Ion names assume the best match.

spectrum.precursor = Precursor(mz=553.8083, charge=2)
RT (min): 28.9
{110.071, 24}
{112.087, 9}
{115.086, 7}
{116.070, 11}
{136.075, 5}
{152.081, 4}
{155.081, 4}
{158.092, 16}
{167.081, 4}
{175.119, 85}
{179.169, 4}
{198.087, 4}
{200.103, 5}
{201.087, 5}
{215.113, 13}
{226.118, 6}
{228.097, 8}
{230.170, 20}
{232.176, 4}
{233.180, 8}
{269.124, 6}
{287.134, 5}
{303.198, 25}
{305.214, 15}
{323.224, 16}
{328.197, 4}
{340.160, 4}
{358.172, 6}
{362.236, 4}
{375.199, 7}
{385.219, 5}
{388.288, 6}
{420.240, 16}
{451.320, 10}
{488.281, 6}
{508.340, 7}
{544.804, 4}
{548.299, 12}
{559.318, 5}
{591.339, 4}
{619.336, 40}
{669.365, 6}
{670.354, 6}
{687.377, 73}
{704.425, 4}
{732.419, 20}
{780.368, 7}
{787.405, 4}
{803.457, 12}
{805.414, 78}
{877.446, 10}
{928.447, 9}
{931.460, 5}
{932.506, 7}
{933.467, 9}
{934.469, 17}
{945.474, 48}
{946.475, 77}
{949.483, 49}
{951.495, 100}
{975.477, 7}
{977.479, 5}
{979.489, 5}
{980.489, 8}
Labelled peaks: 175.119 y1 +R; 375.199 y3 +AE; 488.281 y4 +L; 559.318 y5 +A; 687.377 y6 +Q; 420.240 b1 +(tmtpro)-D; 548.299 b2 +Q; 619.336 b3 +A; 732.419 b4 +L; 803.457 b5 +A; 932.506 b6 +E; 158.092 y1-NH3; 287.134 y2-NH3; 358.172 y3-NH3; 669.365 y6-H2O; 670.354 y6-NH3; 591.339 a3; 704.425 a4; 544.804 precursor-H2O++; 112.087 Imm-R-NH3; 305.214 whole tag
First choice: (tmtpro)-DQALAER
Conf.: 99%
Modifications: a TMTpro tag on the N-terminus
Mass error: -2.9 ppm
Share of listed intensity explained: 35%
From protein: Methylmalonyl-CoA mutase, mitochondrial (MMUT, P22033)
Residues: 526-532
Precursor neutral mass: 1105.602 Da
Order not fixed by the main ion series: none

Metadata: The sample under study is from Homo sapiens. enzyme=trypsin. Acquired on Orbitrap Exploris 480 with HCD.